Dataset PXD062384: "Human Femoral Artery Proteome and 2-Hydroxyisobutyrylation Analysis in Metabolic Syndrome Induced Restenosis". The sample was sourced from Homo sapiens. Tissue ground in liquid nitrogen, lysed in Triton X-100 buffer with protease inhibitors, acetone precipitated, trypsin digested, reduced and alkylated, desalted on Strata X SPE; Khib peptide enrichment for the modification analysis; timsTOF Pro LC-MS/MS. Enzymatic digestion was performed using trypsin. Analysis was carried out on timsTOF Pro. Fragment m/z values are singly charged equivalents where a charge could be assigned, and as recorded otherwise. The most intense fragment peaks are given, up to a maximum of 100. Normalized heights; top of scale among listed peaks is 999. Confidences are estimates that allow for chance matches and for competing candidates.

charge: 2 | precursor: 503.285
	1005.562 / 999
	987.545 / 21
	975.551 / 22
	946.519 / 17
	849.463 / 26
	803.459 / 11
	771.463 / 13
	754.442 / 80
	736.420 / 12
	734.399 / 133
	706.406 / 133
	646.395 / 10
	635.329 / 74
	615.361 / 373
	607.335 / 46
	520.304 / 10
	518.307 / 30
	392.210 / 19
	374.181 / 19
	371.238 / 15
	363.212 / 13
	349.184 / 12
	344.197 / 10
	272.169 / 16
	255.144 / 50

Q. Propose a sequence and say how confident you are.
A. SFRPFVPR - 0.99

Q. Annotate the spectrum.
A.
  255.144 y2-NH3
  272.169 y2
  344.197 int. PFV
  363.212 a3
  371.238 y3
  374.181 b3-NH3
  518.307 y4
  607.335 a5
  615.361 y5
  635.329 b5
  706.406 a6
  734.399 b6
  754.442 y6-NH3
  771.463 y6
  1005.562 p

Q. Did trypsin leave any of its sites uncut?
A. Missed cleavages: none.

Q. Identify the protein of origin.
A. Lipopolysaccharide-binding protein (LBP, P18428), residues 320 to 327.

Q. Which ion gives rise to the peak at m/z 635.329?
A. m/z 635.329, ion b5, the first 5 residues (SFRPF), charge 1+.

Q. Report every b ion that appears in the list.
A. b5 and b6.